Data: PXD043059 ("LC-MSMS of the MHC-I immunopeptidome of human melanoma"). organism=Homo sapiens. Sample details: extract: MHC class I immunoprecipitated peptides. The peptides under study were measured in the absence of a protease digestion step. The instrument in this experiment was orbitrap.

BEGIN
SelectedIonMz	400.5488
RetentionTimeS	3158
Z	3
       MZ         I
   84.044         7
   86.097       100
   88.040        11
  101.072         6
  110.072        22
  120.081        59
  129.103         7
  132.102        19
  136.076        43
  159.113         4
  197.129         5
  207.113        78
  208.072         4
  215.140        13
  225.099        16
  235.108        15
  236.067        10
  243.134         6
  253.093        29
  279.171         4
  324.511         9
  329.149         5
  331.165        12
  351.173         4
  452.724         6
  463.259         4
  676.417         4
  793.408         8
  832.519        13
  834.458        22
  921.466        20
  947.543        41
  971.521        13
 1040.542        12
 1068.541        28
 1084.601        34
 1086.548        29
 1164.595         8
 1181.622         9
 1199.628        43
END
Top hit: DHDRIRQFI, very strong
Mods: none
Molecular formula: C52H82N18O15
Calculated monoisotopic mass: 1198.6207 Da
Precursor error: +3.2 ppm
Matched intensity: 62%
From protein: Trafficking protein particle complex subunit 8 (TRAPPC8, Q9Y2L5)
Position in protein: 344-352
Protein's organism: Homo sapiens
Assignments: {"imm(L/I)": 86.097, "imm(F)": 120.081, "precursor": 1199.628, "y7": 947.543, "y8": 1084.601, "b2": 253.093, "b8": 1068.541, "imm(H)": 110.072, "b7": 921.466, "y1": 132.102, "a2": 225.099, "y6": 832.519, "a8": 1040.542, "a1": 88.040, "b6": 793.408, "imm(Q-NH3)": 84.044, "b7-NH3 2+": 452.724, "imm(Q)": 101.072, "y5": 676.417, "y2": 279.171}